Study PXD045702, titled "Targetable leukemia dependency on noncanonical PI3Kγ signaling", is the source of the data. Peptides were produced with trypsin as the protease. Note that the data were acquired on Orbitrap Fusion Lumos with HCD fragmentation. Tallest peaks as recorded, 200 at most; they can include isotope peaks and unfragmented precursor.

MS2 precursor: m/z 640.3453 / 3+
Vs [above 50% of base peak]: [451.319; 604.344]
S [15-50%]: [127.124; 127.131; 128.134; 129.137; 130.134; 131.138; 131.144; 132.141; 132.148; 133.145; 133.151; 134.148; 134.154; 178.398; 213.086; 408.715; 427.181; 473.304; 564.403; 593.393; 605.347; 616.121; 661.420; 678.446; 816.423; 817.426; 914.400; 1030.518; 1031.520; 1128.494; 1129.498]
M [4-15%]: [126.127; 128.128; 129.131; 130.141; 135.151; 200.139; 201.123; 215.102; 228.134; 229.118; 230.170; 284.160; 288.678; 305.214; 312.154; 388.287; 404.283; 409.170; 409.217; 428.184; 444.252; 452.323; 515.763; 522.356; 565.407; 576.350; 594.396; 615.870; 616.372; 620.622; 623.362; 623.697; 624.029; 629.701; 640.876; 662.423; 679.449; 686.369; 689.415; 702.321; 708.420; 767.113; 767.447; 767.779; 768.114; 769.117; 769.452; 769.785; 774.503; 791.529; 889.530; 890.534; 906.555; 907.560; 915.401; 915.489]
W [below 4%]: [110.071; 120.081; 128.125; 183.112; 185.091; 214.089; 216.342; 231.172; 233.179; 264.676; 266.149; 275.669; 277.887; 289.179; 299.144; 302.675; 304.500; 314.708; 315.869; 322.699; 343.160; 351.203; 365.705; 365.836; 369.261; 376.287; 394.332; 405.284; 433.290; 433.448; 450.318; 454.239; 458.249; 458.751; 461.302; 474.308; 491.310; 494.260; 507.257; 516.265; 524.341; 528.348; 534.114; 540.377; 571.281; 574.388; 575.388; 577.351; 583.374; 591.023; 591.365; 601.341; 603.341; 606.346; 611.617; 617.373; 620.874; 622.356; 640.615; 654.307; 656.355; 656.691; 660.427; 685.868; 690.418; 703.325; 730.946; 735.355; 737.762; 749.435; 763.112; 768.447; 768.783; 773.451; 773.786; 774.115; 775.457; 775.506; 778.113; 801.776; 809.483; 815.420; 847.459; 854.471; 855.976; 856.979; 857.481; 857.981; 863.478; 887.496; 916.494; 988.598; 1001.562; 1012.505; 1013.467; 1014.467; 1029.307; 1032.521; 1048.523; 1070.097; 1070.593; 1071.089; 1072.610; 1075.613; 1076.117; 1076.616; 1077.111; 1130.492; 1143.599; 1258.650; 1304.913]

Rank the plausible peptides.
[TMTpro]-VS[Phospho]MPDVDLNLK[TMTpro]
Conf.: 99%

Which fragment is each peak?
451.319 y1, 564.403 y2, 678.446 y3, 791.529 y4, 906.555 y5, 404.283 b1, 571.281 b2, 702.321 b3, 914.400 b5, 1013.467 b6, 1128.494 b7, 661.420 y3-NH3, 774.503 y4-NH3, 889.530 y5-NH3, 988.598 y6-NH3, 473.304 b2-H3PO4, 604.344 b3-H3PO4, 816.423 b5-H3PO4, 915.489 b6-H3PO4, 1030.518 b7-H3PO4, 1143.599 b8-H3PO4, 376.287 a1, 185.091 int. PD-CO, 200.139 int. LN-CO, 201.123 int. DL-CO, 213.086 int. PD, 215.102 int. DV, 228.134 int. LN, 229.118 int. DL, 312.154 int. PDV, 343.160 int. DLN, 427.181 int. PDVD, 654.307 int. PDVDLN, 305.214 cleaved tag, 126.127 reporter, 127.124 reporter, 127.131 reporter, 128.125 reporter, 128.128 reporter, 128.134 reporter, 129.131 reporter, 129.137 reporter, 130.134 reporter, 130.141 reporter, 131.138 reporter, 131.144 reporter, 132.141 reporter, 132.148 reporter, 133.145 reporter, 133.151 reporter, 134.148 reporter, 134.154 reporter, 135.151 reporter, 214.089 int. PD isotope, 405.284 b1 isotope, 428.184 int. PDVD isotope, 452.323 y1 isotope, 474.308 b2-H3PO4 isotope, 565.407 y2 isotope, 605.347 b3-H3PO4 isotope, 606.346 b3-H3PO4 2nd isotope, 662.423 y3-NH3 isotope, 679.449 y3 isotope, 703.325 b3 isotope, 775.506 y4-NH3 isotope, 817.426 b5-H3PO4 isotope, 890.534 y5-NH3 isotope, 907.560 y5 isotope, 915.401 b5 isotope, 916.494 b6-H3PO4 isotope, 1014.467 b6 isotope, 1031.520 b7-H3PO4 isotope, 1032.521 b7-H3PO4 2nd isotope, 1129.498 b7 isotope, 1130.492 b7 2nd isotope

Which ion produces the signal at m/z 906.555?
What appears at m/z 906.555 is y5, namely the last 5 residues (DLNLK), charge 1+.

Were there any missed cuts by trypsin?
None present.

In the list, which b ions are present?
b1, b2, b3, b5, b6 and b7.